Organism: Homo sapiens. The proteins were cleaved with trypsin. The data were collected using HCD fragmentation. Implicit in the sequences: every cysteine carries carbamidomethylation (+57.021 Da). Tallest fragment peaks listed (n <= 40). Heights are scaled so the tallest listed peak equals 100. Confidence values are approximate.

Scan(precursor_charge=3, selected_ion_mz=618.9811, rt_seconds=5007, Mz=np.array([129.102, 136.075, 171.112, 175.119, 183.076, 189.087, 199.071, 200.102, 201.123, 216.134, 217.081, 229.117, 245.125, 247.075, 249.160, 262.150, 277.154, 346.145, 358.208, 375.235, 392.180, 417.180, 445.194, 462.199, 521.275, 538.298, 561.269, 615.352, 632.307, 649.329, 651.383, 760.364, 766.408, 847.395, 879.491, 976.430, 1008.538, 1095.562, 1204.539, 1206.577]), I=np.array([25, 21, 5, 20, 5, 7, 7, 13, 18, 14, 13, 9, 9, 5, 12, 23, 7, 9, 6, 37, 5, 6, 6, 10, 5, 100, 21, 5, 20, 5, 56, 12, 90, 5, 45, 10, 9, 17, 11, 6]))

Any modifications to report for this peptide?
None.

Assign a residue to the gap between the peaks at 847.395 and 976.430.
The gap equals 129.035 and corresponds to glutamate (E), which has a residue mass of 129.043.

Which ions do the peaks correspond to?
[(136.075, "immonium Y"), (171.112, "VA internal"), (175.119, "y1"), (189.087, "SE-CO internal"), (199.071, "SE-H2O internal"), (200.102, "AQ internal"), (201.123, "LS internal"), (216.134, "b2"), (217.081, "SE internal"), (229.117, "LD internal"), (245.125, "y2-NH3"), (247.075, "MD internal"), (249.160, "IY-CO internal"), (262.150, "y2"), (277.154, "IY internal"), (346.145, "MDV internal"), (358.208, "y3-NH3"), (375.235, "y3"), (392.180, "DIY internal"), (417.180, "MDVA internal"), (445.194, "SELD internal"), (462.199, "b4"), (521.275, "y4-NH3"), (538.298, "y4"), (561.269, "b5"), (632.307, "b6"), (651.383, "y5"), (760.364, "b7"), (766.408, "y6"), (847.395, "b8"), (879.491, "y7"), (976.430, "b9"), (1008.538, "y8"), (1095.562, "y9"), (1204.539, "b11")]

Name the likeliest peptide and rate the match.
{"SKMDVAQSELDIYLSR": "99%"}

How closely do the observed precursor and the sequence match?
Error +1.2 ppm vs. calculated m/z 618.9804.

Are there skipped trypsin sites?
The chain stayed uncut after K2, which makes 1.